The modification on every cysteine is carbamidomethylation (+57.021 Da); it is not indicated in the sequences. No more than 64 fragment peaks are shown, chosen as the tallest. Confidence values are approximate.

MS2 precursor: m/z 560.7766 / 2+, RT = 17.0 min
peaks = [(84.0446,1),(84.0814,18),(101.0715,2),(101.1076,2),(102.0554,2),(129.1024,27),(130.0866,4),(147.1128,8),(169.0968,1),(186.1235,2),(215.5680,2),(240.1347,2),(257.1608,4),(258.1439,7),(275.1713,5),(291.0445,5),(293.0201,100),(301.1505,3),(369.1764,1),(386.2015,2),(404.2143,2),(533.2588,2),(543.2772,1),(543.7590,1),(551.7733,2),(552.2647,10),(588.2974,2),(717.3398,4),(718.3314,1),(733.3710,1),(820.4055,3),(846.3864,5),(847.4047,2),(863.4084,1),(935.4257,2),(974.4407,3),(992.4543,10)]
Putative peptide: KGDSSLEEQK
Conf.: 99%
Modified residues: none
Formula: C45H77N13O20
Calculated monoisotopic mass: 1119.5408 Da
Share of listed intensity explained: 53%
Bond coverage: 8 of 9
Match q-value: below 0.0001
Source protein: 60S ribosomal protein L13 (Esi_0084_0036, D7G7K6)
Organism: Ectocarpus siliculosus
Precursor neutral mass: 1119.539 Da
Residues the ladder does not order: S5-L6
Peak annotations: 84.0446 = Imm-E-H2O; 84.0814 = Imm-K-NH3; 101.0715 = Imm-Q; 101.1076 = a1; 102.0554 = Imm-E; 129.1024 = y1-H2O; 130.0866 = y1-NH3; 147.1128 = y1; 169.0968 = b2-NH3; 186.1235 = b2; 257.1608 = y2-H2O; 258.1439 = y2-NH3; 275.1713 = y2; 301.1505 = b3; 386.2015 = y3-H2O; 404.2143 = y3; 533.2588 = y4; 551.7733 = parent-H2O++; 552.2647 = parent-NH3++; 588.2974 = b6; 717.3398 = b7; 733.3710 = y6; 820.4055 = y7; 846.3864 = b8; 935.4257 = y8; 974.4407 = b9; 992.4543 = y9

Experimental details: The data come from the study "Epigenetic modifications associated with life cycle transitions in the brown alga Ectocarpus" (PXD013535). The origin of the sample is Ectocarpus siliculosus. Sample conditions: strain: Ec32; material: histones from isolated nuclei; extract: acid-extracted histones, SDS-PAGE gel band, protease digest. For digestion, trypsin was used. Data were collected with HCD fragmentation on Q Exactive HF-X.